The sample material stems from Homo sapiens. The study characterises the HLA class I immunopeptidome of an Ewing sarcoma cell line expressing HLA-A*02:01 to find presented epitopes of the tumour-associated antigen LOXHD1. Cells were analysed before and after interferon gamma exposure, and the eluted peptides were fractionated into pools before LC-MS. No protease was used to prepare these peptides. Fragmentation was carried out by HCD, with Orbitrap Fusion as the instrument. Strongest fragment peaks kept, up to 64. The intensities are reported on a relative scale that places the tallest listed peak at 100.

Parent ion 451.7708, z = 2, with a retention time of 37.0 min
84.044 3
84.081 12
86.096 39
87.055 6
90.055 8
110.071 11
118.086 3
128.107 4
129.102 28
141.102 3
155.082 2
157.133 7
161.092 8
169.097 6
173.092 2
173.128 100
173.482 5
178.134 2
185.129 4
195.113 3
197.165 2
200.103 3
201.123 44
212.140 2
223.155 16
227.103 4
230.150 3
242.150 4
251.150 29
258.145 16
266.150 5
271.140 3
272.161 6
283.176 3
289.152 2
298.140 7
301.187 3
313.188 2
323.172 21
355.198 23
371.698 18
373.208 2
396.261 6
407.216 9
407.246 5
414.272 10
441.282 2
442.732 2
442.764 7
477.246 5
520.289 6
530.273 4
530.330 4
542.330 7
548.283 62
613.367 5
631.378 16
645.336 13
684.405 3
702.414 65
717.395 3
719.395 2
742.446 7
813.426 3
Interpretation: SLATKIQAA
Estimated confidence: high
Formula: C39H71N11O13
Calculated mass: 901.5233 Da
Bonds covered: 6 of 8
Stretches of unproven order: S1-L2, K5-I6
What each peak is:
y1	90.055
y2	161.092
y3	289.152
y5	530.330
y6	631.378
y7	702.414
b2	201.123
b3	272.161
b4	373.208
b7	742.446
b8++	407.246
y3-H2O	271.140
y6-H2O	613.367
y7-H2O	684.405
b4-H2O	355.198
b5-H2O++	242.150
a2	173.128
prec-H2O++	442.764
internal AT-H2O	155.082
internal LA-CO	157.133
internal AT	173.092
internal LA	185.129
internal QA	200.103
internal TK-H2O	212.140
internal TK	230.150
internal ATK-H2O	283.176
internal ATK	301.187
internal IQA	313.188
internal LATK	414.272
internal KIQA	441.282
Imm-Q-NH3	84.044
Imm-K-NH3	84.081
Imm-L/I	86.096
Looks chimeric with: HLPEAPPAA (2+, m/z 451.74): b2 251.150, y3 258.145, b4 477.246, b5 548.283, b6 645.336, b8 813.426